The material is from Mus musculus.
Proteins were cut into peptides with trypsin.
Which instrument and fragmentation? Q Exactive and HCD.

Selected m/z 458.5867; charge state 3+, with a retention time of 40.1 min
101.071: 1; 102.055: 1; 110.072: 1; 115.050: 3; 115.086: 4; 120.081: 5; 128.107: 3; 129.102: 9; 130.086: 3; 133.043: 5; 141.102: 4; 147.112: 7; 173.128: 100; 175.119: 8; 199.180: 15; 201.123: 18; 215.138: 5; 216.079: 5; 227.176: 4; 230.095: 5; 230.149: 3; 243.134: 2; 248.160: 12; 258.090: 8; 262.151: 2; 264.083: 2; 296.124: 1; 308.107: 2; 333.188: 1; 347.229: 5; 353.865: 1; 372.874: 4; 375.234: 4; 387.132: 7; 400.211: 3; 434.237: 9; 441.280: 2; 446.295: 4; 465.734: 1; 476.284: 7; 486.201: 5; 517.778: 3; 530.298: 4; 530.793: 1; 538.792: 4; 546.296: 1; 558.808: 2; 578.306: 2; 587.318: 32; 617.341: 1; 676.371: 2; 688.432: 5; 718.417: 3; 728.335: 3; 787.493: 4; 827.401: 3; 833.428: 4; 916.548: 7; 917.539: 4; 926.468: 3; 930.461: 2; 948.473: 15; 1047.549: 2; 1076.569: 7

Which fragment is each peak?
- 147.112: y1 +K
- 248.160: y2 +T
- 347.229: y3 +V
- 446.295: y4 +V
- 688.432: y5 +K[+114.0429]
- 787.493: y6 +V
- 916.548: y7 +E
- 1076.569: y8 +C[+57.0215]
- 538.792: y8^2
- 587.318: y9^2 +P
- 201.123: b2 +SL
- 129.102: y1-H2O
- 130.086: y1-NH3
- 230.149: y2-H2O
- 215.138: y4-NH3^2
- 578.306: y9-H2O^2
- 173.128: a2
- 230.095: internal-PC[+57.0215]-CO
- 258.090: internal-PC[+57.0215]
- 387.132: internal-PC[+57.0215]E
- 441.280: internal-VK[+114.0429]V
- 486.201: internal-PC[+57.0215]EV
- 728.335: internal-PC[+57.0215]EVK[+114.0429]
- 827.401: internal-PC[+57.0215]EVK[+114.0429]V
- 102.055: immonium E
- 133.043: immonium C(cam)

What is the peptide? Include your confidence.
SLPC[+57.0215]EVK[+114.0429]VVTK
Reliability: very high

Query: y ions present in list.
y1, y2, y3, y4, y5, y6, y7, y8 and y9.